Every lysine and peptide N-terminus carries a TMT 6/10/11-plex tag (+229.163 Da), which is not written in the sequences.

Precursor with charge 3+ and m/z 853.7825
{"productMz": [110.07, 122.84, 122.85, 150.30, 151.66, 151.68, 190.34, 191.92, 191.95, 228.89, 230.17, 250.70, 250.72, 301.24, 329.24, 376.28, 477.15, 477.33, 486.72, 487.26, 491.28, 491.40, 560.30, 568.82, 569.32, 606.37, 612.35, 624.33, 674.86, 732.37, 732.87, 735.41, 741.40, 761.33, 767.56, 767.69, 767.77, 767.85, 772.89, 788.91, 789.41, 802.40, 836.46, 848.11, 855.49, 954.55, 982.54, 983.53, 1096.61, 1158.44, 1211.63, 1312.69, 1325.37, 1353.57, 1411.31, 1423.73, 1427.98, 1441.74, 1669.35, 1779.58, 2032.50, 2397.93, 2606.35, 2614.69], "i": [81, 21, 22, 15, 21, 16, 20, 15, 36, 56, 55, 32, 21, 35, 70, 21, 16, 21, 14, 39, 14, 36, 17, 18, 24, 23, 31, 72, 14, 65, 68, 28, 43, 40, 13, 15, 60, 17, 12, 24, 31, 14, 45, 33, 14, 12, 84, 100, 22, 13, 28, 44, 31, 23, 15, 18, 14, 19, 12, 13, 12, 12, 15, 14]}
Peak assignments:
110.07,immonium H
230.17,tag ion
301.24,a1
329.24,b1
376.28,y1
477.33,y2
560.30,b8++
606.37,y3
612.35,b4
624.33,b9++
674.86,b10++
732.37,b11++
732.87,b11++ isotope
735.41,y4
741.40,b5
788.91,b12++
789.41,y11++
836.46,y5
848.11,precursor-NH3+++
954.55,a7
982.54,b7
983.53,y6
1096.61,y7
1211.63,y8
1312.69,y9
1423.73,y10-NH3
First choice: VPADELQHQTDIFTEETK [99%]
PTMs: only the fixed ones; Chemical formula: C107[13C]8H181N25[15N]2O38; Calculated mass: 2558.3270 Da; Precursor mass error: -0.5 ppm; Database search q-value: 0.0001; Protein: Elongation factor Ts (tsf, A0A2A5L7B6); Protein's organism: Lacticaseibacillus rhamnosus; Precursor neutral mass: 2558.326 Da

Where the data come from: Taxonomy: Lacticaseibacillus rhamnosus. Digested with trypsin. Note that fragmentation was by HCD.